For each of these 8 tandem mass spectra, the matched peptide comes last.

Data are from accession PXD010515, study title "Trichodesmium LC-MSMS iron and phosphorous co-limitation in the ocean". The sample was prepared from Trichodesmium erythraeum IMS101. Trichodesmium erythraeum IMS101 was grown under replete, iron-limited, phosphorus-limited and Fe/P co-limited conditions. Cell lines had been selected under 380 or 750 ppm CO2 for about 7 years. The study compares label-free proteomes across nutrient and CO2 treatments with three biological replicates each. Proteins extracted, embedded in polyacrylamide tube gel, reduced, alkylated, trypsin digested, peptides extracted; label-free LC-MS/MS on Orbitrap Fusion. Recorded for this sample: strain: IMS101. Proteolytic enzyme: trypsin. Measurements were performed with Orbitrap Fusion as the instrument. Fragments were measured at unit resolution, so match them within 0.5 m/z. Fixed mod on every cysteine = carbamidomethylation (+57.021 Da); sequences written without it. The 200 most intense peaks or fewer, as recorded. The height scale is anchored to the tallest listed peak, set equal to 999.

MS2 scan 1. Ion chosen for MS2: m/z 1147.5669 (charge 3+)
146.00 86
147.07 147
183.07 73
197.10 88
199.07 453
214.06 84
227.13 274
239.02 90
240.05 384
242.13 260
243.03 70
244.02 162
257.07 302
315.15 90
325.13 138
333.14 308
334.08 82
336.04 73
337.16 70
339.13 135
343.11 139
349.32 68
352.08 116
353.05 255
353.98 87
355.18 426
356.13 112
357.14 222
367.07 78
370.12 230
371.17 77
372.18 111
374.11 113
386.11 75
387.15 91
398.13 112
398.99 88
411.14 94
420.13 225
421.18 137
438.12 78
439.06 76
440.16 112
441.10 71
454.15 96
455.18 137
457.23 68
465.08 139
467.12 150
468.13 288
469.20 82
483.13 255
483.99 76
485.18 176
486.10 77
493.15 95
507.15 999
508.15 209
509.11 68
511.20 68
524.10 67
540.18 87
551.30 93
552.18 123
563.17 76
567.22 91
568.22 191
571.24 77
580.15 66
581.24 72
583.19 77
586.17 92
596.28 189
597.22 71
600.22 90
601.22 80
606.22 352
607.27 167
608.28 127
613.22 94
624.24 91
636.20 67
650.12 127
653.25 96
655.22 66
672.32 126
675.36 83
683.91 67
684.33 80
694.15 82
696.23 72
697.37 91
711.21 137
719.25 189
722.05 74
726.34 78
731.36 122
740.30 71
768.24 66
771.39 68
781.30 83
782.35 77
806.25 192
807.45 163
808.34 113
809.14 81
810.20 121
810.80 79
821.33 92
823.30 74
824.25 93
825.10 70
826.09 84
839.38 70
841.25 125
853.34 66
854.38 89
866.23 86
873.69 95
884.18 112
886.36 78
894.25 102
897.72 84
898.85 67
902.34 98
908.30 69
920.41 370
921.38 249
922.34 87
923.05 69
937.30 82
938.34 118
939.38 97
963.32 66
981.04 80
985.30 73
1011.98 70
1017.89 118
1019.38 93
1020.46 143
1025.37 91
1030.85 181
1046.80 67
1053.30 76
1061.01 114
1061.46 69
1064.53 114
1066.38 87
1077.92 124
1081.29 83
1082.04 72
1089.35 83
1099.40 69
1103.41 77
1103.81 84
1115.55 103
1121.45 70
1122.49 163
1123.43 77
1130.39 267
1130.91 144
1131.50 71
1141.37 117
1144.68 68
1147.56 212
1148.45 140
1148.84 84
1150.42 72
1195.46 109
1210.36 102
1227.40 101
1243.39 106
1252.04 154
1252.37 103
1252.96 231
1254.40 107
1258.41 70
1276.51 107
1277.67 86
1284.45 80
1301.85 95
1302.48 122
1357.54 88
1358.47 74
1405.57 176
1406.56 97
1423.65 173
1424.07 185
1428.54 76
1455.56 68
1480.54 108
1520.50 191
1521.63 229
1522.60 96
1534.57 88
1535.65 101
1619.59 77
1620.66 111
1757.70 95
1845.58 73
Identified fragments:
ion	m/z
y1	147.07
y2	333.14
y3	420.13
y4	507.15
y5	606.22
y6	719.25
y7	806.25
y8	920.41
y9	1019.38
y11	1276.51
y12	1405.57
y13	1520.50
y14	1619.59
y18++	1030.85
y20++	1130.91
y21++	1195.46
b2	227.13
b3	355.18
b4	483.13
b5	596.28
b7	839.38
y20-H2O++	1121.45
b7-H2O	821.33
a2	199.07
a4	455.18
y8-H2O or b16-H2O++	902.34
y22++ or b22-H2O++	1252.04
b3 13C	356.13
b4 13C	483.99
y4 13C	508.15
b5 13C	597.22
y5 13C	607.27
y11 13C	1277.67
y12 13C	1406.56
Ranking:
#1 ILQQLDQVNESLSESHVDEEQVNSLVSSWK (secure)

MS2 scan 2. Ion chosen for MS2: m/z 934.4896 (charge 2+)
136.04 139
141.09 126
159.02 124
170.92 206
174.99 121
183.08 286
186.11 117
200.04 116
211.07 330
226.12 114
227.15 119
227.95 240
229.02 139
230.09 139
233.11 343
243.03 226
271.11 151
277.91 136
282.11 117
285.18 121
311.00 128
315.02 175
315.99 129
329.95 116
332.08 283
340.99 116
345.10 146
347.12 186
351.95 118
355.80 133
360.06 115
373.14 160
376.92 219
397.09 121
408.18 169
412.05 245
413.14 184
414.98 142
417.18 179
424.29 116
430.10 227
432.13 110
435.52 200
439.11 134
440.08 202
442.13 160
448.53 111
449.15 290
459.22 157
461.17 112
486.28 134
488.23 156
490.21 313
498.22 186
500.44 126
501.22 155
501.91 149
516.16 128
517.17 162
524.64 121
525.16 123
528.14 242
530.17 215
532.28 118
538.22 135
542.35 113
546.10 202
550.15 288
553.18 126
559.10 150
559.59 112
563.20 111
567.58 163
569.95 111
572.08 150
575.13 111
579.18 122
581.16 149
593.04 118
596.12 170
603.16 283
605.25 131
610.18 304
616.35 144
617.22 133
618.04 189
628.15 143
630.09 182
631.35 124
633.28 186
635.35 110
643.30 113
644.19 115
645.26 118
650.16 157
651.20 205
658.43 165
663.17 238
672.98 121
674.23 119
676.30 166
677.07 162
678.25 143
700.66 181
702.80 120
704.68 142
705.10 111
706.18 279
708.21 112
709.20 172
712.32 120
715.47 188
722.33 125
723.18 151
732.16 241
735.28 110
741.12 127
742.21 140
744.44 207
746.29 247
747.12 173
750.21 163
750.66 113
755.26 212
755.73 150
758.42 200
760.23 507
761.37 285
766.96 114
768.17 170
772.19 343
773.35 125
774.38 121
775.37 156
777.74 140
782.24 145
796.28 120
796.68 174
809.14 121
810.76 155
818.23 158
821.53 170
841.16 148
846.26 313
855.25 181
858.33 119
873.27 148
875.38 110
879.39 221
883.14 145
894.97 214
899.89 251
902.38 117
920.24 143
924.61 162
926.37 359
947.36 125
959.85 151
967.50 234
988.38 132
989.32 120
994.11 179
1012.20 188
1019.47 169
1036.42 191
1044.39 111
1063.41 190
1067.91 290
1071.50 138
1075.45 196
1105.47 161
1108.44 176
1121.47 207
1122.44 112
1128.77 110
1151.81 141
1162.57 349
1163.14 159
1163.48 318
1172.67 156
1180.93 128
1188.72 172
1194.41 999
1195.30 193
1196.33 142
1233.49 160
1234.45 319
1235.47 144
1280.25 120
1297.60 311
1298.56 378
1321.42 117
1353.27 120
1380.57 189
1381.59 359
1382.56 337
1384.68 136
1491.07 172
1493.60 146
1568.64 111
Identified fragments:
ion	m/z
y1	174.99
y4	490.21
y7	760.23
y8	875.38
y9	988.38
y10	1075.45
y11	1162.57
y12	1233.49
y13	1380.57
y14	1493.60
b3	227.95
b5	488.23
b6	635.35
b7	706.18
b11	1108.44
b8-H2O	775.37
a3	200.04
a4	347.12
p-NH3++	926.37
y7 13C	761.37
Ranking:
#1 AGVFLFASSLDNVGPFAR (probable)

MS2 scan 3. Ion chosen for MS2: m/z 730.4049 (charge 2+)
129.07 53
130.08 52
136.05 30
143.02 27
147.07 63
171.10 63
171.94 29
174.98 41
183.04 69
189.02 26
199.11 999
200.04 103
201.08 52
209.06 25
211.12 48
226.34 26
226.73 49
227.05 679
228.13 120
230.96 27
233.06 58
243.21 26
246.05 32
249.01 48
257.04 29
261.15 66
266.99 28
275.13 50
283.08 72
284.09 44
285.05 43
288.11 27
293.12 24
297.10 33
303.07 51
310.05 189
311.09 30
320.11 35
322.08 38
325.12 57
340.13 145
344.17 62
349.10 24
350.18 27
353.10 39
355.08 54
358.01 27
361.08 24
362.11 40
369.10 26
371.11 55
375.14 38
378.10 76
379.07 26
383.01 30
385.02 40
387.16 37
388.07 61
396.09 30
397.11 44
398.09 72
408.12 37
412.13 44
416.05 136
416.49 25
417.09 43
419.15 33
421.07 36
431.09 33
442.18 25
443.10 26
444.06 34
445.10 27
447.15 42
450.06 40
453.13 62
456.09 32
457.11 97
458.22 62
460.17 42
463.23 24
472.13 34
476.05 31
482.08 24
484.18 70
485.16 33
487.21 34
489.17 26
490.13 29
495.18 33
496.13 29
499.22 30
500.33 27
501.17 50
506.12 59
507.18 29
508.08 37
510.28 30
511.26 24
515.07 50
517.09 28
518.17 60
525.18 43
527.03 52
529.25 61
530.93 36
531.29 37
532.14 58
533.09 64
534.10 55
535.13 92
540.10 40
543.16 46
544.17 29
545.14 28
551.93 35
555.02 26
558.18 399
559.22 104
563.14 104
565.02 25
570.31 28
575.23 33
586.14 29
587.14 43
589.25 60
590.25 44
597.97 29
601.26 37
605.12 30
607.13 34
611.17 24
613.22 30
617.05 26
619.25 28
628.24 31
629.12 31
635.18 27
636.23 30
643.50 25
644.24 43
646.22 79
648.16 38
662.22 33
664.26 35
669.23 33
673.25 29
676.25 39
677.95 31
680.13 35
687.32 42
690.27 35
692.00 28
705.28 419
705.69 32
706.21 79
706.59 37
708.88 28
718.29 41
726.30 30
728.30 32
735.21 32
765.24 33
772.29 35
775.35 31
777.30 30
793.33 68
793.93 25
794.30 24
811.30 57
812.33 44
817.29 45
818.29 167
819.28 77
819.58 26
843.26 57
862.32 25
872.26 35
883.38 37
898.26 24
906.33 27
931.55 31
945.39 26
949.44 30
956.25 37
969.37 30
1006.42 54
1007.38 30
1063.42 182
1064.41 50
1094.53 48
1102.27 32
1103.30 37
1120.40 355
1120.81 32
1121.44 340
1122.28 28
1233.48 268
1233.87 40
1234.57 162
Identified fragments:
ion	m/z
y1	147.07
y2	310.05
y3	457.11
y4	558.18
y5	705.28
y6	818.29
y8	1006.42
y9	1063.42
y10	1120.40
y11	1233.48
b2	227.05
b3	340.13
b2-H2O	209.06
a2	199.11
imm. Y	136.05
y4 13C	559.22
y6 13C	819.28
y8 13C	1007.38
y9 13C	1064.41
Ranking:
#1 LLLGGGMIFTFYK (secure)

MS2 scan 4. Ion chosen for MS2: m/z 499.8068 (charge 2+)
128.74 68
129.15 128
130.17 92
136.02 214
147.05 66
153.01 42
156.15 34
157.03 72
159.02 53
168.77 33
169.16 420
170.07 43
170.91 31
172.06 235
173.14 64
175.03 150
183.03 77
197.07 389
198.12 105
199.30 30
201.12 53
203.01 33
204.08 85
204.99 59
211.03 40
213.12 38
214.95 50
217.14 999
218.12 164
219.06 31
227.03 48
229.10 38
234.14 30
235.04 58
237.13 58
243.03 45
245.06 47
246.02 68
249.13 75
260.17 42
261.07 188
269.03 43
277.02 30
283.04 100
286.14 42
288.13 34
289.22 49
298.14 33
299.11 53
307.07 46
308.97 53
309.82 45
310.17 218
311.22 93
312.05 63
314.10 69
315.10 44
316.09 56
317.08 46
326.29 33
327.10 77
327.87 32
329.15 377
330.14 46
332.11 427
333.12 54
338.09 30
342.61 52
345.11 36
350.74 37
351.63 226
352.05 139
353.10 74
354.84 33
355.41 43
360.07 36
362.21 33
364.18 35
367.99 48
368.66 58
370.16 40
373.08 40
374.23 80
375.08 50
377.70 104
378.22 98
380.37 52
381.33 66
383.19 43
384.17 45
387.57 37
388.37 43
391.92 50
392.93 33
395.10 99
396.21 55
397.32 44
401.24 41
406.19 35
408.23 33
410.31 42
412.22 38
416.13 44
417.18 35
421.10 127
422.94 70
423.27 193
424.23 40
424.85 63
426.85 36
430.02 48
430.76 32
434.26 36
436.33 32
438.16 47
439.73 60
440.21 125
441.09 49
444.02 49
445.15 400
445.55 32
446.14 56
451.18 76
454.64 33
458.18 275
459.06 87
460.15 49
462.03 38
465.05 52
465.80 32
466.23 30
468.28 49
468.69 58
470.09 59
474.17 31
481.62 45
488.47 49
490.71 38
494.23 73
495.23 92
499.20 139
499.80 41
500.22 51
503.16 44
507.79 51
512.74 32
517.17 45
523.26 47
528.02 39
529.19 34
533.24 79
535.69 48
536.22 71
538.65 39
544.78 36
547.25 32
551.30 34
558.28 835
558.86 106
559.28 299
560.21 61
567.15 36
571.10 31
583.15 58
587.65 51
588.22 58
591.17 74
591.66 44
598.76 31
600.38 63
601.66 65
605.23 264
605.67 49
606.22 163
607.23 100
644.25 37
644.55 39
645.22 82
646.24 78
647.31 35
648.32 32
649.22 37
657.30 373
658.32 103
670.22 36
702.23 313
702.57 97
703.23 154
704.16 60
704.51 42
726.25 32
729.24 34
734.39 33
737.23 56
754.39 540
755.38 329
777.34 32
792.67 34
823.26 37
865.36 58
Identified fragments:
ion	m/z
y1	147.05
y2	204.08
y3	261.07
y4	332.11
y5	445.15
y6	558.28
y7	657.30
y7++	329.15
y8	754.39
y8++	377.70
b2	245.06
b2-H2O	227.03
a2	217.14
y7 13C	658.32
y8 13C	755.38
Ranking:
#1 MIPVILAGGK (secure)

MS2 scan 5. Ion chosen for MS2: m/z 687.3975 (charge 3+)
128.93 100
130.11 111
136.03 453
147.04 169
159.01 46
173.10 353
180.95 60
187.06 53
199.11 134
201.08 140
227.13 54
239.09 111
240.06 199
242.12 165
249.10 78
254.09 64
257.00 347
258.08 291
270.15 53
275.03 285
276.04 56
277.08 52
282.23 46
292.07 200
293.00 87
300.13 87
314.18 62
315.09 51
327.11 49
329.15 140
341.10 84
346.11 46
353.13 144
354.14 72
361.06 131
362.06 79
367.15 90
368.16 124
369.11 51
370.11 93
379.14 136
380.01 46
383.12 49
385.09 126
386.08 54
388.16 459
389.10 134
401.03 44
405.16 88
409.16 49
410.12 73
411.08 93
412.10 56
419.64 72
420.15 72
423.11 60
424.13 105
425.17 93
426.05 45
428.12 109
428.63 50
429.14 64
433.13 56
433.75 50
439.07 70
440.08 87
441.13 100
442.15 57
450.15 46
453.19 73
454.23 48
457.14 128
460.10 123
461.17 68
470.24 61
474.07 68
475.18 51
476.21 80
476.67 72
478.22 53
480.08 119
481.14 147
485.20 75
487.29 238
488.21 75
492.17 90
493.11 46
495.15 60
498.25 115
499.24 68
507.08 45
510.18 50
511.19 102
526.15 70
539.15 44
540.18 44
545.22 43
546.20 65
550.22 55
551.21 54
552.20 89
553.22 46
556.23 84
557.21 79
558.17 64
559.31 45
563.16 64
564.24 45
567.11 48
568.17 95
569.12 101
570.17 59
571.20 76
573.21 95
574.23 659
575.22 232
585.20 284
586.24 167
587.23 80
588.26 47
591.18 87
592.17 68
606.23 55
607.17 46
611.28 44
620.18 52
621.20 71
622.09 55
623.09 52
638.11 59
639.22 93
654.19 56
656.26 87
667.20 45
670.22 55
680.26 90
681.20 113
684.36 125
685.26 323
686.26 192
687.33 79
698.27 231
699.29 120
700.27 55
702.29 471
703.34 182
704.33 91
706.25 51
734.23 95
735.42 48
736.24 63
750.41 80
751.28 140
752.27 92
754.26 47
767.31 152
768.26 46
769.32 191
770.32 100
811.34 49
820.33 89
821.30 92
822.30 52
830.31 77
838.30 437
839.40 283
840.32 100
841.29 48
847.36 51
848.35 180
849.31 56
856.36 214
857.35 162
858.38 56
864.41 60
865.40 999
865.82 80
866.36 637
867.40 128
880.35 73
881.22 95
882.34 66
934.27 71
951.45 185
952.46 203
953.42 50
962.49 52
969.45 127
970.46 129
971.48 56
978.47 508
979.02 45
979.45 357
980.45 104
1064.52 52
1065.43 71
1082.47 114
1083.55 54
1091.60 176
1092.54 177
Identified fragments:
ion	m/z
y1	147.04
y2	275.03
y3	388.16
y4	487.29
y5	574.23
y6	702.29
y7	865.40
y8	978.47
y9	1091.60
b2	201.08
b3	329.15
b4	457.14
b5	585.20
b6	698.27
b7	769.32
b8	856.36
b9	969.45
b10	1082.47
y2-H2O	257.00
y3-H2O	370.11
y5-H2O	556.23
y6-H2O	684.36
y6-NH3	685.26
y7-NH3	848.35
b4-NH3	440.08
b5-NH3	568.17
b7-H2O	751.28
b8-H2O	838.30
b9-H2O	951.45
a2	173.10
b6-H2O or b12++	680.26
imm. Y	136.03
y3 13C	389.10
y4 13C	488.21
y5 13C	575.22
b6 13C	699.29
y6 13C	703.34
b7 13C	770.32
b8-H2O 13C	839.40
y7-NH3 13C	849.31
b10 13C	1083.55
Ranking:
#1 SLQQQIASLLLYQSVLQK (secure)

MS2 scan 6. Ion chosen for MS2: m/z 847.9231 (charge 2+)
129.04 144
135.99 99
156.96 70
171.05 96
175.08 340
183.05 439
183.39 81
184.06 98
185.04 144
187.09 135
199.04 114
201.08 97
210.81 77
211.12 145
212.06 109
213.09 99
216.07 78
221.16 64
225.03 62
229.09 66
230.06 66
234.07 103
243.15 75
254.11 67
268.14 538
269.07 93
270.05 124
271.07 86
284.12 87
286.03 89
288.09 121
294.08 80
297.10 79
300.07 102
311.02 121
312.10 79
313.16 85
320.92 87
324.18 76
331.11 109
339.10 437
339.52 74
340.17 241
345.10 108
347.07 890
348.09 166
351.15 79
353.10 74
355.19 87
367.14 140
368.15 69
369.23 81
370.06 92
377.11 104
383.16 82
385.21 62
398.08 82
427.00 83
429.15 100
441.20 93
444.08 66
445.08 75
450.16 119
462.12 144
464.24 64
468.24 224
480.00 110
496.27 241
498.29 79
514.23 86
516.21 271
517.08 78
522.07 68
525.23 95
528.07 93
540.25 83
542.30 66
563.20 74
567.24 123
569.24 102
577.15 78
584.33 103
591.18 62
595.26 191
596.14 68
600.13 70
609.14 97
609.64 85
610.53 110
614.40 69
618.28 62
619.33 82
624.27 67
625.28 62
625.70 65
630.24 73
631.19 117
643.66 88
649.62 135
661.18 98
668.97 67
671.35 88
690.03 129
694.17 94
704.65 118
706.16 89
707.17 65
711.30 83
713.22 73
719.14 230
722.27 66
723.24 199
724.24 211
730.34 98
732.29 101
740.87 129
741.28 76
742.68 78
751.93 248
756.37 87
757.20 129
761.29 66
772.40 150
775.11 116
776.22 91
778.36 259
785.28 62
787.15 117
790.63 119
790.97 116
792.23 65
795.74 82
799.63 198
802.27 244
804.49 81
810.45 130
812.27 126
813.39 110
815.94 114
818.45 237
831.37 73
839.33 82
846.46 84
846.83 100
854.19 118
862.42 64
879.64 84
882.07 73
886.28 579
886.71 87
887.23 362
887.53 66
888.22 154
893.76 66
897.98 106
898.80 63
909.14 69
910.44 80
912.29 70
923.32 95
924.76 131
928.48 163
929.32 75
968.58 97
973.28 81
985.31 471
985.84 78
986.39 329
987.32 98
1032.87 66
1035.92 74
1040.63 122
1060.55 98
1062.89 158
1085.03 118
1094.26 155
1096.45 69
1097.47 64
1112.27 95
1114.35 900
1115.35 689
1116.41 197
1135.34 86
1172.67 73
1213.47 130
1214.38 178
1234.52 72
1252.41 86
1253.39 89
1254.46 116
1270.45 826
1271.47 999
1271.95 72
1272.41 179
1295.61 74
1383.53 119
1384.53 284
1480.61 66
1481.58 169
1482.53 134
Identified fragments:
ion	m/z
y1	175.08
y3	347.07
y4	462.12
y5	609.14
y6	723.24
y7	886.28
y8	985.31
y9	1114.35
y10	1213.47
y11	1270.45
y12	1383.53
y13	1480.61
b3	312.10
y1-H2O	156.96
y4-NH3	445.08
y5-H2O	591.18
y6-NH3	706.16
y9-H2O	1096.45
b3-H2O	294.08
b5-H2O	464.24
b6-H2O	563.20
a2	187.09
a3	284.12
imm. Y	135.99
y9 13C	1115.35
Ranking:
#1 LTPLGVEVYNFDGDR (secure)

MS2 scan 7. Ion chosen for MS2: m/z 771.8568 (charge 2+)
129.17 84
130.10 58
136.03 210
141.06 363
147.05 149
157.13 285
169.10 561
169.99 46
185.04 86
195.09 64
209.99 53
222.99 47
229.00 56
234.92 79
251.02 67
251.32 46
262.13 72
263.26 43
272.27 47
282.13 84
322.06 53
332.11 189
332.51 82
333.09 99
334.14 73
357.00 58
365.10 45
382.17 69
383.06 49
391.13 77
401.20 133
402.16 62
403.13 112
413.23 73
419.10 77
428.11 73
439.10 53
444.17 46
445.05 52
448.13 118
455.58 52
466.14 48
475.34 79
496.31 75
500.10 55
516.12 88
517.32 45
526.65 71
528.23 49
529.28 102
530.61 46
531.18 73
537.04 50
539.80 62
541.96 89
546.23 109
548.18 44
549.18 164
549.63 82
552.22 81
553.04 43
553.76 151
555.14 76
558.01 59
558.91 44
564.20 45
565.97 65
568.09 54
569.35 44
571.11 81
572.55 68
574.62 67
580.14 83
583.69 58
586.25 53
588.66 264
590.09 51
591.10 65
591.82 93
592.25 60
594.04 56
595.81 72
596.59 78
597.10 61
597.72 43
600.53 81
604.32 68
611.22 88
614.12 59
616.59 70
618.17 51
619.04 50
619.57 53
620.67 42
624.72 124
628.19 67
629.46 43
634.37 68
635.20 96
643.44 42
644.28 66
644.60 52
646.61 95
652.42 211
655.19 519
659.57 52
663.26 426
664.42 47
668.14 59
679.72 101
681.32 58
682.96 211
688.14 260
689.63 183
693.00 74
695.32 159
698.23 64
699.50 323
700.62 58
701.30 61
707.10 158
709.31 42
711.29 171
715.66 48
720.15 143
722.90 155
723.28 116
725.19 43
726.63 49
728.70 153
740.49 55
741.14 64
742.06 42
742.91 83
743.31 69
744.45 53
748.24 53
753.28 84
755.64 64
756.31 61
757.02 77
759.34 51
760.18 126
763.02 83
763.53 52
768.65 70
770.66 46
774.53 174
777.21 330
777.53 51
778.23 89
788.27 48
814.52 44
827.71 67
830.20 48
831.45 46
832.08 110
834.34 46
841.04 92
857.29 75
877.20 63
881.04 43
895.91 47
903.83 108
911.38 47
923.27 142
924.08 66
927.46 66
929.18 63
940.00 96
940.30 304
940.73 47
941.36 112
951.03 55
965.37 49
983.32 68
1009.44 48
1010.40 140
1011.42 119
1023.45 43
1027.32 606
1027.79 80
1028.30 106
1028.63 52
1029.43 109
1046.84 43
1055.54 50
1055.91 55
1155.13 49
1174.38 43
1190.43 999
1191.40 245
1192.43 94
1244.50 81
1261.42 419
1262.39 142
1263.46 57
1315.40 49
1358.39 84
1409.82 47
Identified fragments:
ion	m/z
y1	147.05
y2	262.13
y3	333.09
y4	448.13
y5	549.18
y6	663.26
y7	777.21
y8	940.30
y9	1027.32
y10	1190.43
y11	1261.42
y12	1358.39
y12++	679.72
b2	185.04
b3	282.13
b5	516.12
y5-H2O	531.18
y7-NH3	760.18
y8-NH3	923.27
b7-H2O	748.24
a2	157.13
p-H2O++	763.02
imm. Y	136.03
y6 13C	664.42
y8-NH3 13C	924.08
y10 13C	1191.40
y11 13C	1262.39
Ranking:
#1 ALPAYSYNNTDADK (secure)

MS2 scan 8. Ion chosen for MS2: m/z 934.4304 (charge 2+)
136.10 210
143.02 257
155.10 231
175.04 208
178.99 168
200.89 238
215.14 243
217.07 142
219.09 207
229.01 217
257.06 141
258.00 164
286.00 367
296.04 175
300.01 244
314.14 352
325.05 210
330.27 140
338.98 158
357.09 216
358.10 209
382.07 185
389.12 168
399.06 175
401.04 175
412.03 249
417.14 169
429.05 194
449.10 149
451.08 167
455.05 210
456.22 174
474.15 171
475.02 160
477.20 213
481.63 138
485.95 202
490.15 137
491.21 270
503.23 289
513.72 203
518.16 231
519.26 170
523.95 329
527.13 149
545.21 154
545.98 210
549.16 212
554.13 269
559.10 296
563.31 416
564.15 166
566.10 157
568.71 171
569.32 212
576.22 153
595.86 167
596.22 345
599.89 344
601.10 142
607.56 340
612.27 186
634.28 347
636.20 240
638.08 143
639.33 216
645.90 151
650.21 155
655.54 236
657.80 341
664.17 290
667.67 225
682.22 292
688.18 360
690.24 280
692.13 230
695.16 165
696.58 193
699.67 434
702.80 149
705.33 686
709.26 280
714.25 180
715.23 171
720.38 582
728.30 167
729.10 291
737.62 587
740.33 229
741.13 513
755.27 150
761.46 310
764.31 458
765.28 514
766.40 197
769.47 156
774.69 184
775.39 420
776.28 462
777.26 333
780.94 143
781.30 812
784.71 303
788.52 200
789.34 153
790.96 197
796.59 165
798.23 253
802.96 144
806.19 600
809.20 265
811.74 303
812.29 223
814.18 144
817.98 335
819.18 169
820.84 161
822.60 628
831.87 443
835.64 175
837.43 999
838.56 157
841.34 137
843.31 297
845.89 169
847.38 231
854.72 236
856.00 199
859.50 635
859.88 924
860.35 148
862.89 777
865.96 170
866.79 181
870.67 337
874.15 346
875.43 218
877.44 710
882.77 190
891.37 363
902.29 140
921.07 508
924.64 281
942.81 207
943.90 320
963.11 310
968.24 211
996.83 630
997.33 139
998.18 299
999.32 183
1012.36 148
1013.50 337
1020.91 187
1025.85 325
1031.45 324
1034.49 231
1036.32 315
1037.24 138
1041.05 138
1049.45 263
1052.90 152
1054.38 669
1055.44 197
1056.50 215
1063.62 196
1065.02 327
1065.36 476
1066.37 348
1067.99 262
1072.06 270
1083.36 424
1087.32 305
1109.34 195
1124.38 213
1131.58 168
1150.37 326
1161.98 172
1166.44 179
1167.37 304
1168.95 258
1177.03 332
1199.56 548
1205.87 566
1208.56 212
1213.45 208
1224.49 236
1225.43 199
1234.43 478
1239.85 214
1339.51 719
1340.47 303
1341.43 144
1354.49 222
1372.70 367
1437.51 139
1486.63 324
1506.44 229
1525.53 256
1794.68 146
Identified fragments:
ion	m/z
y1	175.04
y4	503.23
y6	705.33
y7	776.28
y8	891.37
y9	1054.38
y10	1167.37
y11	1224.49
y12	1339.51
y13	1486.63
b2	219.09
b3	382.07
b7	814.18
y2-NH3	257.06
b2-H2O	200.89
imm. Y	136.10
y9 13C	1055.44
y11 13C	1225.43
y12 13C	1340.47
Ranking:
#1 AM[Oxidation]YFDGLYDATTQTVR (probable)